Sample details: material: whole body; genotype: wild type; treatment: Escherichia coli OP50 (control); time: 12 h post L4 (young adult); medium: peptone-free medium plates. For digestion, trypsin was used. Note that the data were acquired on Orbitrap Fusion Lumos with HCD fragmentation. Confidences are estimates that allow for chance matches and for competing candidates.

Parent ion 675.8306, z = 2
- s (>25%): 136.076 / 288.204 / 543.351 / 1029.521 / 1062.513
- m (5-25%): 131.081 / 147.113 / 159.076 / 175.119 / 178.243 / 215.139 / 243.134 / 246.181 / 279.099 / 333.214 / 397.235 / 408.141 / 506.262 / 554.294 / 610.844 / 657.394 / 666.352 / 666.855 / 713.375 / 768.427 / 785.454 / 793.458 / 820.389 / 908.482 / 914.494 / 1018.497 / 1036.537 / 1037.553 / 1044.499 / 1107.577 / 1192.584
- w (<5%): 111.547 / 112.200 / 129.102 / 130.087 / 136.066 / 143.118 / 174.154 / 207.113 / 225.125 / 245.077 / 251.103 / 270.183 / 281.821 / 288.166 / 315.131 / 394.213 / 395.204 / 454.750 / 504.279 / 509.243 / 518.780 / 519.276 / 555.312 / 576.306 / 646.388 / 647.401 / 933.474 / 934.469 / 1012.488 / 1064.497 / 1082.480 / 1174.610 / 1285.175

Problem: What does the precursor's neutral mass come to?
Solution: M = (m/z − 1.00728) × 2 = 1349.647 Da.

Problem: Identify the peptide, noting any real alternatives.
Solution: {"SAYDEQNPLSVK": 0.99}

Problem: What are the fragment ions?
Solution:
y1-H2O 129.102
y1-NH3 130.087
a2 131.081
Imm-Y 136.076
y1 147.113
b2 159.076
y2 246.181
y3 333.214
internal YDE 408.141
y9-H2O++ 506.262
y5 543.351
y6 657.394
y7-NH3 768.427
y7 785.454
y8 914.494
y9-NH3 1012.488
y9 1029.521
y10 1192.584

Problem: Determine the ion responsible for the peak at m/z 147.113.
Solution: m/z 147.113 corresponds to y1, i.e. the last residue (K), charge 1+.

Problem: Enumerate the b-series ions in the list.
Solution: b2.

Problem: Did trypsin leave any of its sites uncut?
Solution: Count: 0.

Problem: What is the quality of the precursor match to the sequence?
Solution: The expected m/z is 675.8304, making the error +0.2 ppm.